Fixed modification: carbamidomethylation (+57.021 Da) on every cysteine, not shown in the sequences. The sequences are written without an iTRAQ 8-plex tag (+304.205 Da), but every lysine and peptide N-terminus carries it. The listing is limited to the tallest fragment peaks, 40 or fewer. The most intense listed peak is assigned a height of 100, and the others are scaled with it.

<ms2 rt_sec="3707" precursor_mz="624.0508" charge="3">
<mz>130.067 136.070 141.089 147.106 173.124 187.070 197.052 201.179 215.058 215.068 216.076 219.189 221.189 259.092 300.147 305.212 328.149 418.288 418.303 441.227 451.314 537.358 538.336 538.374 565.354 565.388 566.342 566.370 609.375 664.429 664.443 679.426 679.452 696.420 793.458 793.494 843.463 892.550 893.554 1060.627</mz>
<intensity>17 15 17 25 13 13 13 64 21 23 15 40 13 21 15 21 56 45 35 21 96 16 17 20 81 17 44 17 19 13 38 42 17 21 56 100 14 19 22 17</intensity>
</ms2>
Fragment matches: y1 at 451.31 | y2 at 566.34 | y3 at 679.43 | b1 at 418.30 | b2 at 565.35 | b3 at 664.43 | b4 at 793.46 | b5 at 892.55 | b7-H2O at 1060.63 | a2 at 537.36 | cleaved tag at 305.21 | b5 13C at 893.55
Best match: LFVEVVSLLDK
Probability correct: 99%
Modifications: only the fixed ones; Formula: C74[13C]14H148N18[15N]2O23; Theoretical neutral mass: 1869.1437 Da; Cleavages seen: 8 of 10; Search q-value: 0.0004; Observed mass: 1869.131 Da

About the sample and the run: Organism: Arachis hypogaea. Recorded for this sample: run type: fraction series; material: shell; extract: high-pH reversed-phase peptide fraction; itraq channels: mixed treatment conditions. Protein digestion was performed with trypsin. What were the spectra measured on? TripleTOF 5600.